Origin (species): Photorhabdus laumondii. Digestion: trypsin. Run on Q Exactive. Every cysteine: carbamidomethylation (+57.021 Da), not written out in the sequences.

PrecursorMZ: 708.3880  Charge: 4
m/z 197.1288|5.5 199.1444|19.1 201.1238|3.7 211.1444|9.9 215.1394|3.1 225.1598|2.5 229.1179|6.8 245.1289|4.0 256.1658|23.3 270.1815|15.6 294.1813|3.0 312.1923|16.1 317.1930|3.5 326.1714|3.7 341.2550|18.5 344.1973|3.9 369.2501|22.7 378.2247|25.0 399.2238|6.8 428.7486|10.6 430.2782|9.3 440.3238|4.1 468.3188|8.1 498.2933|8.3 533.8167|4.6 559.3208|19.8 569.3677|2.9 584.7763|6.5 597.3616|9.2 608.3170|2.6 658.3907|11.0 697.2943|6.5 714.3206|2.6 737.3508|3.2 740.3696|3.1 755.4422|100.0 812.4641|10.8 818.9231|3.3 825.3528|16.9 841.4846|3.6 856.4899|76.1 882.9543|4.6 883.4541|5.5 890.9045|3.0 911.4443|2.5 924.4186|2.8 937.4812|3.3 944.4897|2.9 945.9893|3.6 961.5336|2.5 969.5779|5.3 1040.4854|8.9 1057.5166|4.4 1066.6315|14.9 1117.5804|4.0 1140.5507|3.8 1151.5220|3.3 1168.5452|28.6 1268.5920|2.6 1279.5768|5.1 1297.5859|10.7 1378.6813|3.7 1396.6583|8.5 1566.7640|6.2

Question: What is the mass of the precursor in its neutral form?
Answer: The value is 2829.523 Da, the product of (m/z − 1.00728) and 4.

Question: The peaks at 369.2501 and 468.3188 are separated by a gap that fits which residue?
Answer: The gap comes to 99.0687. The residue that fits is valine (V), residue mass 99.0684.

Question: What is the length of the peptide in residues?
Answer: It contains 26 residues.

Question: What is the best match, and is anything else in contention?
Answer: VVGLVEPFVPHGEFEQPITPVELAAR (confident, 99%)

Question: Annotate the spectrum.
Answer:
317.1930  y3 +AAR
430.2782  y4 +L
559.3208  y5 +E
658.3907  y6 +V
755.4422  y7 +P
378.2247  y7(2+)
856.4899  y8 +T
428.7486  y8(2+)
969.5779  y9 +I
1066.6315  y10 +P
533.8167  y10(2+)
945.9893  y17(2+)
1117.5804  y20(2+) +PFV
199.1444  b2 +VV
256.1658  b3 +G
369.2501  b4 +L
468.3188  b5 +V
597.3616  b6 +E
841.4846  b8 +PF
818.9231  b15(2+)
882.9543  b16(2+) +Q
937.4812  y17-17(2+)
341.2550  a4
440.3238  a5
569.3677  a6
197.1288  int VP
201.1238  int VE-28
211.1444  int PI
215.1394  int IT
229.1179  int VE
245.1289  int PF
270.1815  int VGL
294.1813  int PIT-18
312.1923  int PIT
326.1714  int VEP
344.1973  int PFV
399.2238  int GLVE
697.2943  int PHGEFE
883.4541  b16(2+)+i

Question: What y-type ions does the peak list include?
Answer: y3, y4, y5, y6, y7, y8, y9, y10, y17 and y20.

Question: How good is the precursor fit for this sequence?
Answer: The m/z should be 708.3839 in theory, so the error is +5.8 ppm.

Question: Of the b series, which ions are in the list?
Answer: b2, b3, b4, b5, b6, b8, b15 and b16.